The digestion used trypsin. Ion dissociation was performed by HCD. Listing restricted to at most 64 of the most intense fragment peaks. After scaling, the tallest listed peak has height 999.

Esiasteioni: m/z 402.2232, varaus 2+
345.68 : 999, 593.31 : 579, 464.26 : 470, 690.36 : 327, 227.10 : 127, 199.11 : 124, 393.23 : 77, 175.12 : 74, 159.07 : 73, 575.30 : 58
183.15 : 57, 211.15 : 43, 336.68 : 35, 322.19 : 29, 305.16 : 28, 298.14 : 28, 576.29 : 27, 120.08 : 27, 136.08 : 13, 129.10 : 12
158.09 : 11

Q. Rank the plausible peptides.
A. LPEAAFR - almost certain

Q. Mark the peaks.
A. 175.12 y1, 322.19 y2, 393.23 y3, 464.26 y4, 593.31 y5, 690.36 y6, 345.68 y6^2+, 211.15 b2, 158.09 y1-NH3, 305.16 y2-NH3, 575.30 y5-H2O, 336.68 y6-H2O^2+, 183.15 a2, 199.11 int. PE-CO, 227.10 int. PE, 298.14 int. PEA, 120.08 Imm-F

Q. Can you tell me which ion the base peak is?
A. Assignment for m/z 345.68: y6^2+, i.e. the last 6 residues (PEAAFR), charge 2+.